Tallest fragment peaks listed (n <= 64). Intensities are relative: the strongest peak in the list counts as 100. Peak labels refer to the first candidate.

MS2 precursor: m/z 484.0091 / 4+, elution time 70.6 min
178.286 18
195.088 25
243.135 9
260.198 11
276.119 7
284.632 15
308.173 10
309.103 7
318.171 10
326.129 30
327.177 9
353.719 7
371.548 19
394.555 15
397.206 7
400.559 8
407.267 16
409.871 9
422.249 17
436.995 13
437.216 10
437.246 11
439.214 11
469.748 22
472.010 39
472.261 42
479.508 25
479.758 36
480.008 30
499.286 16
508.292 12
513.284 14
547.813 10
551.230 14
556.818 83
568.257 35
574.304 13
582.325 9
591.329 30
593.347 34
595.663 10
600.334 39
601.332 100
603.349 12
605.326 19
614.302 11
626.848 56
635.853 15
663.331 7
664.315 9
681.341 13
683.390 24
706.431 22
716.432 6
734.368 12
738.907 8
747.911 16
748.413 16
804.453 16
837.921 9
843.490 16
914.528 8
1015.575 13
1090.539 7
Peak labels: 260.198 -> y(2) | 407.267 -> y(3) | 593.347 -> y(4) | 706.431 -> y(5) | 353.719 -> y(5)++ | 843.490 -> y(6) | 422.249 -> y(6)++ | 914.528 -> y(7) | 1015.575 -> y(8) | 508.292 -> y(8)++ | 556.818 -> y(9)++ | 371.548 -> y(9)+++ | 591.329 -> y(10)++ | 394.555 -> y(10)+++ | 626.848 -> y(11)++ | 683.390 -> y(12)++ | 747.911 -> y(13)++ | 804.453 -> y(14)++ | 582.325 -> y(15)+++ | 436.995 -> y(15)++++ | 601.332 -> y(16)+++ | 326.129 -> b(3) | 439.214 -> b(4) | 568.257 -> b(5) | 284.632 -> b(5)++ | 681.341 -> b(6) | 1090.539 -> b(11) | 614.302 -> b(12)++ | 409.871 -> b(12)+++ | 499.286 -> y(8)-H2O++ | 547.813 -> y(9)-H2O++ | 738.907 -> y(13)-H2O++ | 663.331 -> b(6)-H2O | 734.368 -> b(7)-H2O | 479.508 -> prec-H2O++++ | 479.758 -> prec-NH3++++ | 195.088 -> int GH | 243.135 -> int IE | 308.173 -> int GHI | 437.216 -> int GHIE | 437.246 -> y(15)++++ iso1 | 480.008 -> prec-NH3++++ iso1 | 748.413 -> y(13)++ iso1
Best match: MGHIELAS(-18.01)PTAHIWFLK
ID confidence: medium
Lower-ranked matches: none found

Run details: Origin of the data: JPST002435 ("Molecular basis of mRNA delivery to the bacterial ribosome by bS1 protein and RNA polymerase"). Taxonomy: Escherichia coli. Experimental condition: fraction: peptide SEC fraction 9. Cleavage enzyme: trypsin. These are HCD spectra acquired on Orbitrap Fusion Lumos.